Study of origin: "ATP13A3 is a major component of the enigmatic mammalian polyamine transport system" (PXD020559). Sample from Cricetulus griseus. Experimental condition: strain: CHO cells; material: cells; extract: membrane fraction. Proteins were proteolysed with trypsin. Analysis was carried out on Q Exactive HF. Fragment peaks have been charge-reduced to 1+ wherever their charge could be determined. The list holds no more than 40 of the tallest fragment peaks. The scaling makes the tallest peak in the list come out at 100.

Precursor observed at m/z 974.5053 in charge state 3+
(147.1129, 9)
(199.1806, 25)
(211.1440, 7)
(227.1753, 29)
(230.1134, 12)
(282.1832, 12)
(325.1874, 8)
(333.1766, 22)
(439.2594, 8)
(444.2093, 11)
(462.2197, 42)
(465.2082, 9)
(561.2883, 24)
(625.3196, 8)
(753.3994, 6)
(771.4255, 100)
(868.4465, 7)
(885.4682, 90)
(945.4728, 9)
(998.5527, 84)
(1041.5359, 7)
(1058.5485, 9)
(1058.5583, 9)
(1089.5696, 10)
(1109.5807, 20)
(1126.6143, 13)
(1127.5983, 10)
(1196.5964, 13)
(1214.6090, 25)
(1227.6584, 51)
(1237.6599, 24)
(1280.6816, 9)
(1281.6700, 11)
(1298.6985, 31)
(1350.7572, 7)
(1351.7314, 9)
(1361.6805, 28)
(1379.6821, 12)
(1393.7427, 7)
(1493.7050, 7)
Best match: LLMSDGLNTLSSFMLATQLNPLVEGEK
P(correct): 99%
Could also be: none found
Calculated mass: 2920.4926 Da | Explained intensity: 85% | Species: Cricetulus griseus | Stretches of unproven order: M3-T9, S11-F13, M14-L15, P21-L22, G25-E26
Assignments: y7 at 771.4255, y8 at 885.4682, y9 at 998.5527, y11 at 1227.6584, y4 at 462.2197, y12 at 1298.6985, b2 at 227.1753, b13-H2O at 1361.6805, b12-H2O at 1214.6090, a2 at 199.1806, y5 at 561.2883, y3 at 333.1766, y10-NH3 at 1109.5807, y10 at 1126.6143, b13 at 1379.6821, int(TQ) at 230.1134, y4-H2O at 444.2093, y12-NH3 at 1281.6700, y12-H2O at 1280.6816, b9 at 945.4728, y1 at 147.1129, b10 at 1058.5583, int(LNP) at 325.1874, int(PLVEGE) at 625.3196, b10-NH3 at 1041.5359, b14-NH3 at 1493.7050, int(PL) at 211.1440, y8-NH3 at 868.4465